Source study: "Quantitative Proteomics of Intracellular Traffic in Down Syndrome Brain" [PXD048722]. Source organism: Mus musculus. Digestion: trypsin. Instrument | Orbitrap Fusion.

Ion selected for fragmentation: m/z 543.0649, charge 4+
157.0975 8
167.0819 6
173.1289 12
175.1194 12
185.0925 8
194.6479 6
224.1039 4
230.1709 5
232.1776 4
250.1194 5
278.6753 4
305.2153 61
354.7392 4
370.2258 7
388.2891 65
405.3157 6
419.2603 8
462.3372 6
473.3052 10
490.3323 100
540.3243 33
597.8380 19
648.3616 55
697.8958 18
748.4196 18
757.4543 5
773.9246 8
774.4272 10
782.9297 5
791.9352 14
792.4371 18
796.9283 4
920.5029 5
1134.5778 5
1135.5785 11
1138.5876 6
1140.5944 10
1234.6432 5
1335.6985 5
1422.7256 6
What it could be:
- K(tmtpro)GPSTVTDLEETK(tmtpro)R (0.99)
PTMs: a TMTpro tag on K1 and a TMTpro tag on K13; Chemical formula: C81[13C]14H163N21[15N]4O31; Calculated monoisotopic mass: 2168.2298 Da; Backbone bonds with an ion: 10 of 13; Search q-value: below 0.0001; Protein: AP-2 complex subunit alpha-2 (Ap2a2, P17427); Protein positions: 619-632; Organism: Mus musculus; Stretches of unproven order: K1-G2, L9-E10, T12-K13
Identified fragments:
  157.0975 internal PS-CO
  167.0819 internal PS-H2O
  175.1194 y1
  185.0925 internal PS
  305.2153 tag ion
  354.7392 y3++
  405.3157 a1
  419.2603 y4++
  462.3372 a2
  473.3052 b2-NH3
  490.3323 b2
  540.3243 y6++
  597.8380 y7++
  648.3616 y8++
  697.8958 y9++
  748.4196 y10++
  757.4543 b5-H2O
  782.9297 y11-H2O++
  791.9352 y11++
  792.4371 y11++ M+1